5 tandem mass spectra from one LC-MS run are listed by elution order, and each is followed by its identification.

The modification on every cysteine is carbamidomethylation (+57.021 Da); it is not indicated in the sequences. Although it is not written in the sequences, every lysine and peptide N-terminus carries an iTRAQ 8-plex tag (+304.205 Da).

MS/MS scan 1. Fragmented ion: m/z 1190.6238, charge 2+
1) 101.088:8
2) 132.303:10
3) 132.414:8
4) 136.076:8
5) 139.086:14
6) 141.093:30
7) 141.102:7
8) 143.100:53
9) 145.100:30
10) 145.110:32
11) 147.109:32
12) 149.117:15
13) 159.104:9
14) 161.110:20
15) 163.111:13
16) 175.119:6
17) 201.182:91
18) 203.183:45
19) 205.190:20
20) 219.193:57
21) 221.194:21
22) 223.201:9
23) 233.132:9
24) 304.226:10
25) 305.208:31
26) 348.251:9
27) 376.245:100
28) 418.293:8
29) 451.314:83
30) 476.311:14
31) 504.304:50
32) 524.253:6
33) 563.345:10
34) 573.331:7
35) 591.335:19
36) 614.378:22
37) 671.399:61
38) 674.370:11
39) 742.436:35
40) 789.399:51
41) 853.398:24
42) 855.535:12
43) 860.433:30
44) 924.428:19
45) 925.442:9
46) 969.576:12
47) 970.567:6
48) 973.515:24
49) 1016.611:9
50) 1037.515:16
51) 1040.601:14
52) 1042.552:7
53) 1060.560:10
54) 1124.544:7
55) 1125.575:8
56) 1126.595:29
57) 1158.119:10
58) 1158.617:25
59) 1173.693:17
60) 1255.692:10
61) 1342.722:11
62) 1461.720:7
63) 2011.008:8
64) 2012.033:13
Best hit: AQSM[+15.9949]DALSSQANLAGYK picked at isotope +1, confident, 99%
Modified residues: oxidation on M4
Fragment annotation:
1) 101.088:8 = unknown
2) 132.303:10 = unknown
3) 132.414:8 = unknown
4) 136.076:8 = immonium Y
5) 139.086:14 = unknown
6) 141.093:30 = unknown
7) 141.102:7 = unknown
8) 143.100:53 = unknown
9) 145.100:30 = unknown
10) 145.110:32 = unknown
11) 147.109:32 = unknown
12) 149.117:15 = unknown
13) 159.104:9 = unknown
14) 161.110:20 = unknown
15) 163.111:13 = unknown
16) 175.119:6 = unknown
17) 201.182:91 = unknown
18) 203.183:45 = unknown
19) 205.190:20 = unknown
20) 219.193:57 = unknown
21) 221.194:21 = unknown
22) 223.201:9 = unknown
23) 233.132:9 = unknown
24) 304.226:10 = unknown
25) 305.208:31 = whole tag
26) 348.251:9 = a1
27) 376.245:100 = b1
28) 418.293:8 = unknown
29) 451.314:83 = y1
30) 476.311:14 = a2
31) 504.304:50 = b2
32) 524.253:6 = unknown
33) 563.345:10 = a3
34) 573.331:7 = b3-H2O
35) 591.335:19 = b3
36) 614.378:22 = y2
37) 671.399:61 = y3
38) 674.370:11 = b4-CH4SO
39) 742.436:35 = y4
40) 789.399:51 = b5-CH4SO
41) 853.398:24 = b5
42) 855.535:12 = y5
43) 860.433:30 = b6-CH4SO
44) 924.428:19 = b6
45) 925.442:9 = unknown
46) 969.576:12 = y6
47) 970.567:6 = unknown
48) 973.515:24 = b7-CH4SO
49) 1016.611:9 = unknown
50) 1037.515:16 = b7
51) 1040.601:14 = y7
52) 1042.552:7 = unknown
53) 1060.560:10 = unknown
54) 1124.544:7 = b8
55) 1125.575:8 = unknown
56) 1126.595:29 = unknown
57) 1158.119:10 = precursor-CH4SO^2+
58) 1158.617:25 = precursor-CH4SO^2+ 13C
59) 1173.693:17 = unknown
60) 1255.692:10 = y9
61) 1342.722:11 = y10
62) 1461.720:7 = unknown
63) 2011.008:8 = unknown
64) 2012.033:13 = unknown

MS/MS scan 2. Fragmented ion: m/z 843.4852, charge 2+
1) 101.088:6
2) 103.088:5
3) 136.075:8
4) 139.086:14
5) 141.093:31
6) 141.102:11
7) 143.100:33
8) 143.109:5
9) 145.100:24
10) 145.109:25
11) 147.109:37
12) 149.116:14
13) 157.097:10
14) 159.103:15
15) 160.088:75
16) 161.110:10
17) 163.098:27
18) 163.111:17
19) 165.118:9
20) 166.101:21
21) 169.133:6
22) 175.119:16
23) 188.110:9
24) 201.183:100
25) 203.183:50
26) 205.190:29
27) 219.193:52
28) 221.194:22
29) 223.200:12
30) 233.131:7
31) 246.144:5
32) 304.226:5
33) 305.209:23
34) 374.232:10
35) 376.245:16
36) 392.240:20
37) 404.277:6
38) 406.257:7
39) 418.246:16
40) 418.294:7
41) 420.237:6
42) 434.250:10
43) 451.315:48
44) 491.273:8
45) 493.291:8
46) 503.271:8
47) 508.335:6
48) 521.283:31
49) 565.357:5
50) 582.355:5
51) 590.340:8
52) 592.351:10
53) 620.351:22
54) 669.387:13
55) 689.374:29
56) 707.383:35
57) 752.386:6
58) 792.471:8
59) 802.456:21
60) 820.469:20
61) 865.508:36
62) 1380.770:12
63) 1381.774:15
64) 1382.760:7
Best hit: SEVSIPVSMK picked at isotope +1, confident, 99%
Modified residues: only the fixed ones
Fragment annotation:
1) 101.088:6 = unknown
2) 103.088:5 = unknown
3) 136.075:8 = unknown
4) 139.086:14 = unknown
5) 141.093:31 = unknown
6) 141.102:11 = unknown
7) 143.100:33 = unknown
8) 143.109:5 = unknown
9) 145.100:24 = unknown
10) 145.109:25 = unknown
11) 147.109:37 = unknown
12) 149.116:14 = unknown
13) 157.097:10 = unknown
14) 159.103:15 = unknown
15) 160.088:75 = unknown
16) 161.110:10 = unknown
17) 163.098:27 = unknown
18) 163.111:17 = unknown
19) 165.118:9 = unknown
20) 166.101:21 = unknown
21) 169.133:6 = unknown
22) 175.119:16 = unknown
23) 188.110:9 = unknown
24) 201.183:100 = unknown
25) 203.183:50 = unknown
26) 205.190:29 = unknown
27) 219.193:52 = unknown
28) 221.194:22 = unknown
29) 223.200:12 = unknown
30) 233.131:7 = unknown
31) 246.144:5 = unknown
32) 304.226:5 = unknown
33) 305.209:23 = whole tag
34) 374.232:10 = unknown
35) 376.245:16 = unknown
36) 392.240:20 = b1
37) 404.277:6 = unknown
38) 406.257:7 = unknown
39) 418.246:16 = unknown
40) 418.294:7 = unknown
41) 420.237:6 = unknown
42) 434.250:10 = unknown
43) 451.315:48 = y1
44) 491.273:8 = unknown
45) 493.291:8 = a2
46) 503.271:8 = b2-H2O
47) 508.335:6 = unknown
48) 521.283:31 = b2
49) 565.357:5 = unknown
50) 582.355:5 = y2
51) 590.340:8 = unknown
52) 592.351:10 = a3
53) 620.351:22 = b3
54) 669.387:13 = y3
55) 689.374:29 = b4-H2O
56) 707.383:35 = b4
57) 752.386:6 = unknown
58) 792.471:8 = a5
59) 802.456:21 = b5-H2O
60) 820.469:20 = b5
61) 865.508:36 = y5
62) 1380.770:12 = unknown
63) 1381.774:15 = unknown
64) 1382.760:7 = unknown

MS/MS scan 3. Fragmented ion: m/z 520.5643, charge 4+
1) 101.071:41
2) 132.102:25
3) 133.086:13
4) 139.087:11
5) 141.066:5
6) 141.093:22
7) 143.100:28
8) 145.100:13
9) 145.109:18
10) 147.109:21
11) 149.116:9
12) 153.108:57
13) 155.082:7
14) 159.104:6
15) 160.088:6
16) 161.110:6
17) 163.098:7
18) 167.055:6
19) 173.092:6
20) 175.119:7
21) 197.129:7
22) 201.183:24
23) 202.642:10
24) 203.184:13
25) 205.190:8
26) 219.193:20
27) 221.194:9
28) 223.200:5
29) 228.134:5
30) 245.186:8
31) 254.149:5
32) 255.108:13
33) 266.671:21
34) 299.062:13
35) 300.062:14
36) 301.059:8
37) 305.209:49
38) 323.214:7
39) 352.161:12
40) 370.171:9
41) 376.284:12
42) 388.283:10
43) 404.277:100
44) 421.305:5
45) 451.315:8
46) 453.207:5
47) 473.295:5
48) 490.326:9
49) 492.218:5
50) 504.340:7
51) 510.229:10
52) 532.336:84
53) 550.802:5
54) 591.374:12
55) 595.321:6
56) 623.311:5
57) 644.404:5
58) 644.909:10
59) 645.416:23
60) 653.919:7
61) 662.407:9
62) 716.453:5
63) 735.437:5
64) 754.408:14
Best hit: VQLATGKPGTNTGLL picked at isotope +1, probable, 95%
Modified residues: only the fixed ones
Fragment annotation:
1) 101.071:41 = immonium Q
2) 132.102:25 = y1
3) 133.086:13 = unknown
4) 139.087:11 = unknown
5) 141.066:5 = unknown
6) 141.093:22 = unknown
7) 143.100:28 = unknown
8) 145.100:13 = unknown
9) 145.109:18 = unknown
10) 147.109:21 = unknown
11) 149.116:9 = unknown
12) 153.108:57 = unknown
13) 155.082:7 = unknown
14) 159.104:6 = unknown
15) 160.088:6 = unknown
16) 161.110:6 = unknown
17) 163.098:7 = unknown
18) 167.055:6 = unknown
19) 173.092:6 = unknown
20) 175.119:7 = unknown
21) 197.129:7 = unknown
22) 201.183:24 = unknown
23) 202.642:10 = unknown
24) 203.184:13 = unknown
25) 205.190:8 = unknown
26) 219.193:20 = unknown
27) 221.194:9 = unknown
28) 223.200:5 = unknown
29) 228.134:5 = unknown
30) 245.186:8 = y2
31) 254.149:5 = unknown
32) 255.108:13 = unknown
33) 266.671:21 = unknown
34) 299.062:13 = unknown
35) 300.062:14 = unknown
36) 301.059:8 = unknown
37) 305.209:49 = whole tag
38) 323.214:7 = unknown
39) 352.161:12 = unknown
40) 370.171:9 = int PGTN
41) 376.284:12 = a1
42) 388.283:10 = unknown
43) 404.277:100 = b1
44) 421.305:5 = unknown
45) 451.315:8 = unknown
46) 453.207:5 = unknown
47) 473.295:5 = unknown
48) 490.326:9 = unknown
49) 492.218:5 = unknown
50) 504.340:7 = a2
51) 510.229:10 = unknown
52) 532.336:84 = b2
53) 550.802:5 = unknown
54) 591.374:12 = int TGK
55) 595.321:6 = unknown
56) 623.311:5 = unknown
57) 644.404:5 = unknown
58) 644.909:10 = b7-H2O^2+
59) 645.416:23 = b3
60) 653.919:7 = b7^2+
61) 662.407:9 = int ATGK
62) 716.453:5 = b4
63) 735.437:5 = unknown
64) 754.408:14 = y8-H2O

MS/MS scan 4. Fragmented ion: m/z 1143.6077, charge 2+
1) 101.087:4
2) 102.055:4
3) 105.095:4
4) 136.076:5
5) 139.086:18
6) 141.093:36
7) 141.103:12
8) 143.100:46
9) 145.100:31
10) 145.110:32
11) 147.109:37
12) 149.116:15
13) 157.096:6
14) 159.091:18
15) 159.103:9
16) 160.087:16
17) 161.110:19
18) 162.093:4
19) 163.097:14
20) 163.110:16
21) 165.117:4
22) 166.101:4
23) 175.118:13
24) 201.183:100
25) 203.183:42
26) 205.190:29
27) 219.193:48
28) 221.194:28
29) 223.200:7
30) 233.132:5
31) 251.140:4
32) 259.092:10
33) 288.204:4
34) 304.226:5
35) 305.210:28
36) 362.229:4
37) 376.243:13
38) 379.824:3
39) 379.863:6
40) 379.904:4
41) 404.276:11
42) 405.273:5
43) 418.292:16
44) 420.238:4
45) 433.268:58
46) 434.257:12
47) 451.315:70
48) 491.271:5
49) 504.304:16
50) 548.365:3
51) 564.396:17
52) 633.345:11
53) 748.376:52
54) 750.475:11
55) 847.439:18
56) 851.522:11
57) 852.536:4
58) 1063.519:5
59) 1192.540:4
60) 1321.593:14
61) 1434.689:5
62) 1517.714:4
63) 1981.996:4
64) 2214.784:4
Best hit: QAEDVSEEEITWLK picked at isotope +1, confident, 99%
Modified residues: only the fixed ones
Fragment annotation:
1) 101.087:4 = unknown
2) 102.055:4 = immonium E
3) 105.095:4 = unknown
4) 136.076:5 = unknown
5) 139.086:18 = unknown
6) 141.093:36 = unknown
7) 141.103:12 = unknown
8) 143.100:46 = unknown
9) 145.100:31 = unknown
10) 145.110:32 = unknown
11) 147.109:37 = unknown
12) 149.116:15 = unknown
13) 157.096:6 = unknown
14) 159.091:18 = immonium W
15) 159.103:9 = unknown
16) 160.087:16 = unknown
17) 161.110:19 = unknown
18) 162.093:4 = unknown
19) 163.097:14 = unknown
20) 163.110:16 = unknown
21) 165.117:4 = unknown
22) 166.101:4 = unknown
23) 175.118:13 = unknown
24) 201.183:100 = unknown
25) 203.183:42 = unknown
26) 205.190:29 = unknown
27) 219.193:48 = unknown
28) 221.194:28 = unknown
29) 223.200:7 = unknown
30) 233.132:5 = unknown
31) 251.140:4 = unknown
32) 259.092:10 = unknown
33) 288.204:4 = unknown
34) 304.226:5 = unknown
35) 305.210:28 = whole tag
36) 362.229:4 = unknown
37) 376.243:13 = unknown
38) 379.824:3 = unknown
39) 379.863:6 = unknown
40) 379.904:4 = unknown
41) 404.276:11 = unknown
42) 405.273:5 = a1
43) 418.292:16 = unknown
44) 420.238:4 = unknown
45) 433.268:58 = b1
46) 434.257:12 = unknown
47) 451.315:70 = y1
48) 491.271:5 = unknown
49) 504.304:16 = b2
50) 548.365:3 = unknown
51) 564.396:17 = y2
52) 633.345:11 = b3
53) 748.376:52 = b4
54) 750.475:11 = y3
55) 847.439:18 = b5
56) 851.522:11 = y4
57) 852.536:4 = unknown
58) 1063.519:5 = b7
59) 1192.540:4 = unknown
60) 1321.593:14 = b9
61) 1434.689:5 = b10
62) 1517.714:4 = b11-H2O
63) 1981.996:4 = unknown
64) 2214.784:4 = unknown

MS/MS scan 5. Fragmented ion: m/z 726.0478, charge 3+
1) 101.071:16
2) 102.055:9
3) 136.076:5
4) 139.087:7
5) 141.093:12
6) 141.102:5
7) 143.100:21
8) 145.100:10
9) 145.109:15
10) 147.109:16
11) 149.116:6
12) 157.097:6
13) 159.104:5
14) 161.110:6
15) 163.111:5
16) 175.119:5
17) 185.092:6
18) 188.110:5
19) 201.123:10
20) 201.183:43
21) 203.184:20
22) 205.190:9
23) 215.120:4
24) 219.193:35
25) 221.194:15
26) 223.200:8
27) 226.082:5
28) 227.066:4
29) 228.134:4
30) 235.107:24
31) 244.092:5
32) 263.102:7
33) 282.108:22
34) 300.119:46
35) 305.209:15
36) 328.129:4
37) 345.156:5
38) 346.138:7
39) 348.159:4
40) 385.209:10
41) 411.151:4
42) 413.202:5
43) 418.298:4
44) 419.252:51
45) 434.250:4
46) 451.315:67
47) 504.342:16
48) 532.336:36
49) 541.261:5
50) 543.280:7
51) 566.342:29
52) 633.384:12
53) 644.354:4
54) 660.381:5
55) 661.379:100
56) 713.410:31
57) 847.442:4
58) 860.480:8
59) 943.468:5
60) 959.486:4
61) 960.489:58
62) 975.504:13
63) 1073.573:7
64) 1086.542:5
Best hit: NLEPSDIQN[+0.9840]FFDK, probable, 90%
Modified residues: deamidation on N9
Precursor error: -4.3 ppm
Fragment annotation:
1) 101.071:16 = immonium Q
2) 102.055:9 = immonium E
3) 136.076:5 = unknown
4) 139.087:7 = unknown
5) 141.093:12 = unknown
6) 141.102:5 = unknown
7) 143.100:21 = unknown
8) 145.100:10 = unknown
9) 145.109:15 = unknown
10) 147.109:16 = unknown
11) 149.116:6 = unknown
12) 157.097:6 = int PS-CO
13) 159.104:5 = unknown
14) 161.110:6 = unknown
15) 163.111:5 = unknown
16) 175.119:5 = unknown
17) 185.092:6 = int PS
18) 188.110:5 = unknown
19) 201.123:10 = unknown
20) 201.183:43 = unknown
21) 203.184:20 = unknown
22) 205.190:9 = unknown
23) 215.120:4 = unknown
24) 219.193:35 = unknown
25) 221.194:15 = unknown
26) 223.200:8 = unknown
27) 226.082:5 = unknown
28) 227.066:4 = unknown
29) 228.134:4 = unknown
30) 235.107:24 = int N[+0.9840]F-CO
31) 244.092:5 = int QN[+0.9840]
32) 263.102:7 = int N[+0.9840]F
33) 282.108:22 = int PSD-H2O
34) 300.119:46 = int PSD
35) 305.209:15 = whole tag
36) 328.129:4 = unknown
37) 345.156:5 = unknown
38) 346.138:7 = unknown
39) 348.159:4 = unknown
40) 385.209:10 = unknown
41) 411.151:4 = unknown
42) 413.202:5 = int PSDI
43) 418.298:4 = unknown
44) 419.252:51 = b1
45) 434.250:4 = unknown
46) 451.315:67 = y1
47) 504.342:16 = a2
48) 532.336:36 = b2
49) 541.261:5 = int PSDIQ
50) 543.280:7 = y6-H2O^2+
51) 566.342:29 = y2
52) 633.384:12 = a3
53) 644.354:4 = b3-NH3
54) 660.381:5 = unknown
55) 661.379:100 = b3
56) 713.410:31 = y3
57) 847.442:4 = unknown
58) 860.480:8 = y4
59) 943.468:5 = b6-NH3
60) 959.486:4 = unknown
61) 960.489:58 = b6
62) 975.504:13 = y5
63) 1073.573:7 = b7
64) 1086.542:5 = y6-NH3

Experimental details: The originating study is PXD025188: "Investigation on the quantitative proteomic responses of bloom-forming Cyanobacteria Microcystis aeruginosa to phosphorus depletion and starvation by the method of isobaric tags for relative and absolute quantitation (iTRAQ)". The sample was sourced from Microcystis aeruginosa. Recorded for this sample: strain: FACHB-905; material: cells; medium: BG-11 with varied phosphorus; time: 7 days; mixed conditions: phosphorus 5.4 mg/L (2 replicates), 0.054 mg/L (3 replicates), 0 mg/L (3 replicates); fraction: SCX fraction 5. Protease used: trypsin. Acquisition: HCD on Q Exactive HF.